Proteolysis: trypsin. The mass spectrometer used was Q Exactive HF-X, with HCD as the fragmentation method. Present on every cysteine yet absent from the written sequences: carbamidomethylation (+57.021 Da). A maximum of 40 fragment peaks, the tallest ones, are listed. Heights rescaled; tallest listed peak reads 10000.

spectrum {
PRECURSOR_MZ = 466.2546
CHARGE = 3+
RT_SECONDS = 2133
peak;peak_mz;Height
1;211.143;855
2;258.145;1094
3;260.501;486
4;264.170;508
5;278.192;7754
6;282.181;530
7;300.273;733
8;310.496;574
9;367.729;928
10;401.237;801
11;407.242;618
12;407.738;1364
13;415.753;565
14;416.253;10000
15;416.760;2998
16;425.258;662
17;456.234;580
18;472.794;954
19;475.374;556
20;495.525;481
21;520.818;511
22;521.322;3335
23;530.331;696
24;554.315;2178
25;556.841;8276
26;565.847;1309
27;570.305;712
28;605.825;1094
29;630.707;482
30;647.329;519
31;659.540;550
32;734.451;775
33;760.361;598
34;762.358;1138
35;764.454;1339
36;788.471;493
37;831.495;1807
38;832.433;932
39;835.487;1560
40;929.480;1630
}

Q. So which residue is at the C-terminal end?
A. The residue is arginine (R).

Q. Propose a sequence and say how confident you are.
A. SVAPLPPQR[Label:13C(6)]S[Phospho]PR[Label:13C(6)] (99%)

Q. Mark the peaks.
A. 211.143 [internal PL], 258.145 [b3], 278.192 [y2], 282.181 [internal APL], 367.729 [y6-H3PO4++], 416.253 [y7-H3PO4++], 456.234 [y7-H2O++], 472.794 [y8-H3PO4++], 521.322 [y9-H3PO4++], 556.841 [y10-H3PO4++], 570.305 [y9++], 605.825 [y10++], 734.451 [y6-H3PO4], 831.495 [y7-H3PO4], 832.433 [y6], 929.480 [y7]

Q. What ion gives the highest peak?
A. The ion observed at m/z 416.253 is y7-H3PO4++. It represents the last 7 residues (PPQRSPR), charge 2+ after loss of phosphoric acid.

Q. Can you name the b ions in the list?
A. b3.

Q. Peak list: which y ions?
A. y2, y6, y7, y9 and y10.